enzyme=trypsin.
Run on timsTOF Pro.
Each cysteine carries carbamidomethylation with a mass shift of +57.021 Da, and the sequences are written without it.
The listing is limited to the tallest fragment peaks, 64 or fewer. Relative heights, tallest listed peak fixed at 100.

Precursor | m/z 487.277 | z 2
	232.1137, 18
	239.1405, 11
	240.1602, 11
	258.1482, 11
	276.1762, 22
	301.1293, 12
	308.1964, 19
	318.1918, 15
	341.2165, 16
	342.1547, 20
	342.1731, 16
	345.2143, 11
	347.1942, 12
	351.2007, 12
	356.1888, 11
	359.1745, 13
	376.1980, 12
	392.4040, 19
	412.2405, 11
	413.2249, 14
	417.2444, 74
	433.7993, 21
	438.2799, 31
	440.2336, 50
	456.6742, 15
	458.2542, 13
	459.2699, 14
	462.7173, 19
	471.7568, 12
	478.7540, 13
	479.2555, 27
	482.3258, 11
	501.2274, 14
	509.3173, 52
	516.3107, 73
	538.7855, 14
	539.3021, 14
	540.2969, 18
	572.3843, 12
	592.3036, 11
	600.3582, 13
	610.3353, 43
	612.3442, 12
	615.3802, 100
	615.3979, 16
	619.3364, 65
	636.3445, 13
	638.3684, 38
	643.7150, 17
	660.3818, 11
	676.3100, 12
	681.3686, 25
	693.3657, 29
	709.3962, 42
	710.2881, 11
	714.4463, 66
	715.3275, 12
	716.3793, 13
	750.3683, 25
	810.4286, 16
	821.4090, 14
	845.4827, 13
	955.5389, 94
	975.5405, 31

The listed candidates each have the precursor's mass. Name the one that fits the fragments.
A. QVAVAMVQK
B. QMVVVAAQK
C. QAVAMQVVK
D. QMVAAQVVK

(B)
The b and y ion matches total 1 for A, 7 for B, 1 for C and 5 for D.

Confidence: high, 99%
Labelled peaks:
y4+ 417.2444
y5+ 516.3107
y6+ 615.3802
y6++ 308.1964
y7+ 714.4463
y8+ 845.4827
b3+ 359.1745
y2-NH3+ 258.1482
b4-H2O+ 440.2336
b5-H2O+ 539.3021
b6-H2O+ 610.3353
b7-H2O+ 681.3686
b8-NH3+ 810.4286
a2+ 232.1137
internal-VVAA 341.2165